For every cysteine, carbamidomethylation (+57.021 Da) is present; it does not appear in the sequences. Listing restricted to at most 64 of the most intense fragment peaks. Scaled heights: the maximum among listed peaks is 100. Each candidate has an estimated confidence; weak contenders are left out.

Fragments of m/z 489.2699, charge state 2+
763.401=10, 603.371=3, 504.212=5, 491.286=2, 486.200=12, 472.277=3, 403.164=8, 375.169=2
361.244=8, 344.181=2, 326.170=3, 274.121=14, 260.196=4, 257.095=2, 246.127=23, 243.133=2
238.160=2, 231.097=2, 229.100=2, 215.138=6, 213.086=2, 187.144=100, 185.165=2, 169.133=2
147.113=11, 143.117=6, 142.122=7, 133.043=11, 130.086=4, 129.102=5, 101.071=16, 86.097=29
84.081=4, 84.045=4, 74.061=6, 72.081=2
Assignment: TICIETIK
Confidence: 99%
Theoretical neutral mass: 976.5263 Da; Explained intensity: 83%; Protein: Fibrillin-1 (FBN1, P35555); Protein positions: 843-850; Taxon: Homo sapiens; Residues whose order the peaks leave open: T1-I2, I4-E5
Fragment annotation:
763.401=10 = y6, 603.371=3 = y5, 504.212=5 = internal CIET, 491.286=2 = none, 486.200=12 = none, 472.277=3 = y4-H2O, 403.164=8 = internal CIE, 375.169=2 = b3
361.244=8 = y3, 344.181=2 = internal IET, 326.170=3 = internal IET-H2O, 274.121=14 = internal IC, 260.196=4 = y2, 257.095=2 = none, 246.127=23 = internal IC-CO, 243.133=2 = internal IE
238.160=2 = none, 231.097=2 = internal ET, 229.100=2 = none, 215.138=6 = b2, 213.086=2 = internal ET-H2O, 187.144=100 = a2, 185.165=2 = none, 169.133=2 = none
147.113=11 = y1, 143.117=6 = none, 142.122=7 = none, 133.043=11 = imm. C(cam), 130.086=4 = y1-NH3, 129.102=5 = y1-H2O, 101.071=16 = none, 86.097=29 = imm. L/I
84.081=4 = imm. K-NH3, 84.045=4 = imm. E-H2O, 74.061=6 = a1, 72.081=2 = none

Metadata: Species: Homo sapiens. Sample details: material: skin, inner arm (sun-protected). Digestion was done with trypsin. Analysis was carried out on LTQ Orbitrap Velos.